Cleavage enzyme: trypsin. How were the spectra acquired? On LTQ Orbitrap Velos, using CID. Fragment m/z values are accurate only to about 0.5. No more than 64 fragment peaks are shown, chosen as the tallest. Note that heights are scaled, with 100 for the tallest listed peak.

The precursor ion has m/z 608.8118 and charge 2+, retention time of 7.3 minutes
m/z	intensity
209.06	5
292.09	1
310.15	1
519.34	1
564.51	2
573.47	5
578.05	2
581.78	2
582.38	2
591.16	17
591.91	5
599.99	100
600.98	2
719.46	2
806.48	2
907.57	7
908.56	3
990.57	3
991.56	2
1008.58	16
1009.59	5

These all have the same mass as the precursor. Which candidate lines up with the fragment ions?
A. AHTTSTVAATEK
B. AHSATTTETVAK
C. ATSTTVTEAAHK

Answer: A, AHTTSTVAATEK. Match counts for b and y ions: 8 for A, 3 for B and 1 for C.

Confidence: secure, 99%
Identified fragments: b2 at 209.06, b3 at 310.15, y5 at 519.34, y11-H2O²⁺ at 564.51, y11²⁺ at 573.47, b6-NH3 at 582.38, precursor-H2O²⁺ at 599.99, y7 at 719.46, y8 at 806.48, y9 at 907.57, y9 M+1 at 908.56, y10-H2O at 990.57, y10 at 1008.58, y10 M+1 at 1009.59